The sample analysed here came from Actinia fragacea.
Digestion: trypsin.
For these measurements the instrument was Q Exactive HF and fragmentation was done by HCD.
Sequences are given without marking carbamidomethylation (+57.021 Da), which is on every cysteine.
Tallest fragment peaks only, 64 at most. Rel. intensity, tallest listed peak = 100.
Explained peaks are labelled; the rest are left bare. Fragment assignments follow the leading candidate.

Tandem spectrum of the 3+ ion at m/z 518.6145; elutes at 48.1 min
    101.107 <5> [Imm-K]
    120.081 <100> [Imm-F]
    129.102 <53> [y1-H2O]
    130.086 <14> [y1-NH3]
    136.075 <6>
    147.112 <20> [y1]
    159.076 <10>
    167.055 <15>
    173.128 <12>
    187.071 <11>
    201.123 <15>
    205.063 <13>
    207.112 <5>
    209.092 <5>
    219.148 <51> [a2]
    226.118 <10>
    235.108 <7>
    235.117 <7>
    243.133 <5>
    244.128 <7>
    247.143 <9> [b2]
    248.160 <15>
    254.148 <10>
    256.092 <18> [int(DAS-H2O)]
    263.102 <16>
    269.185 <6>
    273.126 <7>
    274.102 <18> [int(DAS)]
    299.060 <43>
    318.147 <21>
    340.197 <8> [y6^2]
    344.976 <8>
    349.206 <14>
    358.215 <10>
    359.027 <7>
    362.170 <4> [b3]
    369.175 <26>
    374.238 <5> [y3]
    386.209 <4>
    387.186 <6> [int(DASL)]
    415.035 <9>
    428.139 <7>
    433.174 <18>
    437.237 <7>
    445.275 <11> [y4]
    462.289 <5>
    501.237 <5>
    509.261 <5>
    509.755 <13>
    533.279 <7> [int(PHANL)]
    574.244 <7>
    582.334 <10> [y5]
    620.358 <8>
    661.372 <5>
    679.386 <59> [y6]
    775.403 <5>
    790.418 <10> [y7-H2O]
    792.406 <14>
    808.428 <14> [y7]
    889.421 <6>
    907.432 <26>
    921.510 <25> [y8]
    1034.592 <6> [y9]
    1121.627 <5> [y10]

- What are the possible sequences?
  VFDASLLEPHANLK, probability 99%